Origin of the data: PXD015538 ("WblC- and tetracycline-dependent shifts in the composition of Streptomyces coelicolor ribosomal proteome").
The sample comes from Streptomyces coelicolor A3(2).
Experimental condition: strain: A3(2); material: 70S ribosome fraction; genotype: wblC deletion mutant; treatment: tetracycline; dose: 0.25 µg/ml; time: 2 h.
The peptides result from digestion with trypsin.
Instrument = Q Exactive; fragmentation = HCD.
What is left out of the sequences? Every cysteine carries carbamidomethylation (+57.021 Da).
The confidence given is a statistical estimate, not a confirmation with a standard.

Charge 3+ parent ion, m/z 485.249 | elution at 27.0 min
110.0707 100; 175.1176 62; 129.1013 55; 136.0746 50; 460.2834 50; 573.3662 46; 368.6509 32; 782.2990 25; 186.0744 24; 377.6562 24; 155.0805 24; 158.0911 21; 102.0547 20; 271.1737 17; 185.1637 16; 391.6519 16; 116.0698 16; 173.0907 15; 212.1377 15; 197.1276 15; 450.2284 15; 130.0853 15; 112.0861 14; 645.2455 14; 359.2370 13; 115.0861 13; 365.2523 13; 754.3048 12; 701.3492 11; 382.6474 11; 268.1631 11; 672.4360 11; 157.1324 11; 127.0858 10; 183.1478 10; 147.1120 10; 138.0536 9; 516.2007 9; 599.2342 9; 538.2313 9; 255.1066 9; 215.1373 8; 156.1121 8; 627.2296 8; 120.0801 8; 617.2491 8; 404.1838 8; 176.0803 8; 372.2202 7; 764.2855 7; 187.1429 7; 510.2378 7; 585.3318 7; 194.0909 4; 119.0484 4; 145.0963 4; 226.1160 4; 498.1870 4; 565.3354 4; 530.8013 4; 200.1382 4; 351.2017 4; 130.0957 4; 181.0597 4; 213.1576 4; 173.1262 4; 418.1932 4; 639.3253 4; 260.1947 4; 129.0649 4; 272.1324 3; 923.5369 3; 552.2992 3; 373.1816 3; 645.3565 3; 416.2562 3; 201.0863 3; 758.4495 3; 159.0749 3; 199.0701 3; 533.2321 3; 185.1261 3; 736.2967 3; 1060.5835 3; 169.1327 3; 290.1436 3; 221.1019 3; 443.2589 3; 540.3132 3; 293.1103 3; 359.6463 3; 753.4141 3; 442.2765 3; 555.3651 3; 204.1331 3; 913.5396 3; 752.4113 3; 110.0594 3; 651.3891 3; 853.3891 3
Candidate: EDDREHVITALR
Probability correct: 99%
Modified residues: none | Calculated monoisotopic mass: 1452.7321 Da | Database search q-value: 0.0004 | Organism: Streptomyces coelicolor | Order not shown by the fragments: E1-R4, A10-L11
Assignments:
m/z 110.0707: immonium H
m/z 175.1176: y1
m/z 460.2834: y4
m/z 573.3662: y5
m/z 782.2990: b6
m/z 158.0911: y1-NH3
m/z 102.0547: a1
m/z 271.1737: y2-NH3
m/z 391.6519: b6^2
m/z 112.0861: immonium R-NH3
m/z 645.2455: b5
m/z 359.2370: y3
m/z 754.3048: a6
m/z 382.6474: b6-H2O^2
m/z 672.4360: y6
m/z 516.2007: b4
m/z 538.2313: internal DREH
m/z 627.2296: b5-H2O
m/z 617.2491: a5
m/z 764.2855: b6-H2O
m/z 498.1870: b4-H2O
m/z 443.2589: y4-NH3
m/z 442.2765: y4-H2O